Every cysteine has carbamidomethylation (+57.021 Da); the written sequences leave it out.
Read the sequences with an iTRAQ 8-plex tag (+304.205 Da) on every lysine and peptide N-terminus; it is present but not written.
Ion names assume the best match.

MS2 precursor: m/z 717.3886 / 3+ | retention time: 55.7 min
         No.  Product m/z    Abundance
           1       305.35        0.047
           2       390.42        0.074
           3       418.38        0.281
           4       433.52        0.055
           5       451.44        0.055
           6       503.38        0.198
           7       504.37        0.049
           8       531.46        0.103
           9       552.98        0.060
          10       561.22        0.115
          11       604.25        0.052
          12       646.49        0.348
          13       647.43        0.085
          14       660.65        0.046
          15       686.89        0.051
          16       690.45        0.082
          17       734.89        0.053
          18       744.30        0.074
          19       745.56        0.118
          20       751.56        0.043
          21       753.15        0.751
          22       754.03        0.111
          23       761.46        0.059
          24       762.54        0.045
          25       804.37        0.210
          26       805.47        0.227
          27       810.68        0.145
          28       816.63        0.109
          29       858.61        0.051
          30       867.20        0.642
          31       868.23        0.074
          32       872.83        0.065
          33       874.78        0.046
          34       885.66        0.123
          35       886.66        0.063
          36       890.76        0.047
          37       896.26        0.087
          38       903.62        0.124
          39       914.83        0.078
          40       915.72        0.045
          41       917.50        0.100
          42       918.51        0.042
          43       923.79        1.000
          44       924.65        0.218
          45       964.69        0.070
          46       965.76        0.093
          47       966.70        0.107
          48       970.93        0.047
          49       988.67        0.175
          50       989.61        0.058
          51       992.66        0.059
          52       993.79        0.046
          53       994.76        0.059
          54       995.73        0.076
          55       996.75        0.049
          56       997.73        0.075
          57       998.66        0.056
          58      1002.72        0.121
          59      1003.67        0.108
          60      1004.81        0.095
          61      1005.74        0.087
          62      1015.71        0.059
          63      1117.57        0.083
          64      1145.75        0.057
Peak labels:
| m/z | ion |
|---|---|
| 753.15 | y13(2+) |
| 867.20 | y15(2+) or b13(2+) |
| 646.49 | b3 |
| 418.38 | b1 or y3 |
| 804.37 | y6-NH3 |
| 503.38 | y8(2+) or a2 |
| 988.67 | b15(2+) or a7 |
| 810.68 | y14(2+) |
| 903.62 | b6 |
| 885.66 | b6-H2O |
| 745.56 | b4 |
| 816.63 | b5 |
| 531.46 | b2 |
| 917.50 | y7-NH3 |
| 647.43 | b3 isotope |
| 1117.57 | y9-NH3 |
| 690.45 | y5-NH3 |
| 390.42 | a1 |
| 886.66 | b6-H2O isotope |
| 1145.75 | b8 |
| 918.51 | y7-NH3 isotope |
Rank 1: ILDVASLEALNECSRR
Conf.: high, 99%
Next best: none in contention
Modified residues: only the fixed ones
Calculated mass: 2149.1468 Da
Matched intensity: 49%
Bond coverage: 6 of 15
Measured neutral mass: 2149.144 Da
Residues whose order the peaks leave open: I1-L2, L7-E8, A9-R16

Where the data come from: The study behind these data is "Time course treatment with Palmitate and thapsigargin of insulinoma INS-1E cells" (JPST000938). The sample was prepared from Rattus rattus. Sample details: material: INS-1E insulinoma cells; strain: INS-1E. Protease: trypsin. Precursors were fragmented using CID; instrument: LTQ Orbitrap Velos. MS2 resolution: low (0.5 m/z tolerance).